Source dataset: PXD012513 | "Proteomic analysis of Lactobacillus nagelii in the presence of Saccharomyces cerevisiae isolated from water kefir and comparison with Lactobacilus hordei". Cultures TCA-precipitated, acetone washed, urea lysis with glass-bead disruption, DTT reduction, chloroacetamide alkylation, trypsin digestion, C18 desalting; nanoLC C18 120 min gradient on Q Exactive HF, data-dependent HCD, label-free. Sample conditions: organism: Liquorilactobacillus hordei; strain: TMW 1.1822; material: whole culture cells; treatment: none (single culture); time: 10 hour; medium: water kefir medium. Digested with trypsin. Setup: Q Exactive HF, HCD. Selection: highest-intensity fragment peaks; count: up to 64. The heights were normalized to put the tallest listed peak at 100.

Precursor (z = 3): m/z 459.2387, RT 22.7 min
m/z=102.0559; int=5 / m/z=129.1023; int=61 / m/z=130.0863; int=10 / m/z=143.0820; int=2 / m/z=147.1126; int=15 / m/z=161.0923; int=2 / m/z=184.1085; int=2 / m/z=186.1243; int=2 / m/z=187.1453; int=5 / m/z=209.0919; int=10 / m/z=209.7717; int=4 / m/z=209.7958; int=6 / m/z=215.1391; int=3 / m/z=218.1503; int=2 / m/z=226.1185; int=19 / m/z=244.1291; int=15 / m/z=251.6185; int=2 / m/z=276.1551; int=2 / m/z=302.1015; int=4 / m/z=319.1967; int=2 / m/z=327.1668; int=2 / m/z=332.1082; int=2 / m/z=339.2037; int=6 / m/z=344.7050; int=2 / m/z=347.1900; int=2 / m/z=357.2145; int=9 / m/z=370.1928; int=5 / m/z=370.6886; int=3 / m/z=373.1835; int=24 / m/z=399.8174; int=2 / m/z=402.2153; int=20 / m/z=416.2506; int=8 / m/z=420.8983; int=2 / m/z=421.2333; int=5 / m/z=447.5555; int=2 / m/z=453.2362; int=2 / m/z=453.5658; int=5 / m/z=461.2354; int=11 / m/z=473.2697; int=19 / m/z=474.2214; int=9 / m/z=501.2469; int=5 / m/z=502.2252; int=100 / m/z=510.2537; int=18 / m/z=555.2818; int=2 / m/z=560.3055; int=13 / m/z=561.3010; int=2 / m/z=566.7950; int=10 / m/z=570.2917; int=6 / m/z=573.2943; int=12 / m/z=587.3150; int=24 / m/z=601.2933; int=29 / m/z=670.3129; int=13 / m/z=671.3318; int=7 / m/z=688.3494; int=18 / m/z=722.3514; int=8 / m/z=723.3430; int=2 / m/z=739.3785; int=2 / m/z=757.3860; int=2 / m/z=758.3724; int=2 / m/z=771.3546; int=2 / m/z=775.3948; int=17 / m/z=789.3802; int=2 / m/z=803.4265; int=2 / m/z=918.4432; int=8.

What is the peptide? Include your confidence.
{"DKITN(deam)DKVNAEK": 0.99}

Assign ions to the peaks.
147.1126 = y(1); 276.1551 = y(2); 347.1900 = y(3); 461.2354 = y(4); 560.3055 = y(5); 344.7050 = y(6)^2; 803.4265 = y(7); 402.2153 = y(7)^2; 918.4432 = y(8); 510.2537 = y(9)^2; 566.7950 = y(10)^2; 420.8983 = y(11)^3; 244.1291 = b(2); 357.2145 = b(3); 573.2943 = b(5); 129.1023 = y(1)-18; 130.0863 = y(1)-17; 501.2469 = y(9)-18^2; 226.1185 = b(2)-18; 339.2037 = b(3)-18; 555.2818 = b(5)-18; 670.3129 = b(6)-18; 453.2362 = prec-18^3; 453.5658 = prec-17^3; 332.1082 = internal-TN(deam)D; 102.0559 = immonium E